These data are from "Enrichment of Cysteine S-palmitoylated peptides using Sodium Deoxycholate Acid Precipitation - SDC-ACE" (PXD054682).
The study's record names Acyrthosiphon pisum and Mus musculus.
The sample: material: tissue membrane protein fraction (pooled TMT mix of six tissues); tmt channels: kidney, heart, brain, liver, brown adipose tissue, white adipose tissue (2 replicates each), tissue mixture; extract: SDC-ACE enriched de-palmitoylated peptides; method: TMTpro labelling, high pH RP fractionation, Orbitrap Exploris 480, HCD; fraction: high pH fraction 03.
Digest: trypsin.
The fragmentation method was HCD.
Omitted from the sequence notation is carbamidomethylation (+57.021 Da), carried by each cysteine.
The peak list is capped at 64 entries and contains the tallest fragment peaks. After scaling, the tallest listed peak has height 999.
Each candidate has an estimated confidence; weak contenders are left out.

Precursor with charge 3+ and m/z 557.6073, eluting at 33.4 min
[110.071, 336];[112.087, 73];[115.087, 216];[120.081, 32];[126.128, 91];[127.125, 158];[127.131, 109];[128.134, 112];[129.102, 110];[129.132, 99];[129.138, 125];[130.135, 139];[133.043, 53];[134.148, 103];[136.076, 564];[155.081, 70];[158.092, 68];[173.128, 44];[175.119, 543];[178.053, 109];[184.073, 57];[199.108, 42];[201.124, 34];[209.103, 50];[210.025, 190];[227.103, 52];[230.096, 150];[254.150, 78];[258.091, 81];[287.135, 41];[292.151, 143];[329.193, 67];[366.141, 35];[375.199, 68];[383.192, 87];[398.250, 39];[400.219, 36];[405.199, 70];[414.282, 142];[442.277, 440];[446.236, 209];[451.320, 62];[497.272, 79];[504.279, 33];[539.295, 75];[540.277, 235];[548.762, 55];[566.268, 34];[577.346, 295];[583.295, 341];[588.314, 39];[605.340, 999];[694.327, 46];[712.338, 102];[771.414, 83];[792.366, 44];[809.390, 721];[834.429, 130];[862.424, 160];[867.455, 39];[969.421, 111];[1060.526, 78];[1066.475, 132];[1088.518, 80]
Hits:
1. RATIYPCPEHAAER: 99%
Modified residues: only the fixed ones
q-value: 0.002
Source protein: V-type proton ATPase 116 kDa subunit a 4 (Atp6v0a4, Q920R6)
Protein positions: 243-256
Organism: Mus musculus
Interpreted peaks: 175.12 y1; 375.20 y3; 446.24 y4; 583.30 y5; 292.15 y5(2+); 712.34 y6; 809.39 y7; 405.20 y7(2+); 969.42 y8; 1066.48 y9; 329.19 b3; 442.28 b4; 605.34 b5; 862.42 b7; 1088.52 b9; 158.09 y1-NH3; 287.14 y2-NH3; 566.27 y5-NH3; 694.33 y6-H2O; 792.37 y7-NH3; 588.31 b5-NH3; 414.28 a4; 577.35 a5; 834.43 a7; 1060.53 a9; 199.11 internal-PE-CO; 209.10 internal-HA; 227.10 internal-PE; 230.10 internal-PC-CO; 258.09 internal-PC; 110.07 Imm-H; 112.09 Imm-R-NH3; 133.04 Imm-C(cam); 136.08 Imm-Y